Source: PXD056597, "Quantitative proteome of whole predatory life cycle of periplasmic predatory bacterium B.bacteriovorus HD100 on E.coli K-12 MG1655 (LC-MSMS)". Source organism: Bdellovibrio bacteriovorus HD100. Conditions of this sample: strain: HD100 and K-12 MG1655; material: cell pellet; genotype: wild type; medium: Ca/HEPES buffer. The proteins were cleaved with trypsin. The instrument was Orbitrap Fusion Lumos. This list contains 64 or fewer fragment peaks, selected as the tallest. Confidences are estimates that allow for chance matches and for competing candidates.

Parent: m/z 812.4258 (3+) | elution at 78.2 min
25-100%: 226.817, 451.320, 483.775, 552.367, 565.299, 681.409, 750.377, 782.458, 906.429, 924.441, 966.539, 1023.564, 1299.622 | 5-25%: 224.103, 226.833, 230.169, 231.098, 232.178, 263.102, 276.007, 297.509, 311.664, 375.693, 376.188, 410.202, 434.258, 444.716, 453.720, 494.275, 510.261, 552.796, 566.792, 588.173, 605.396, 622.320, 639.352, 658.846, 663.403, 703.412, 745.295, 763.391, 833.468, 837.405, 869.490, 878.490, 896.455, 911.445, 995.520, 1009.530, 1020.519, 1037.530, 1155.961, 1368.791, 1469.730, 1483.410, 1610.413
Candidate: (+304.21)-EMGQSSLFDLGPSTETK(+304.21)
Estimated probability: 0.99
Mods: a TMTpro tag on the N-terminus and a TMTpro tag on K17; Calculated mass: 2434.2547 Da; Bond coverage: 15 of 16; Taxon: Bdellovibrio bacteriovorus
Peak labels: 231.098 int(TE) | 263.102 int(FD) | 376.188 int(LFD) | 434.258 b1+ | 451.320 y1+ | 483.775 y6++ | 552.367 y2+ | 565.299 b2+ | 622.320 b3+ | 663.403 y3-H2O+ | 681.409 y3+ | 750.377 b4+ | 782.458 y4+ | 837.405 b5+ | 869.490 y5+ | 906.429 b6-H2O+ | 924.441 b6+ | 966.539 y6+ | 1009.530 a7+ | 1023.564 y7+ | 1037.530 b7+ | 1299.622 b9+ | 1469.730 b11+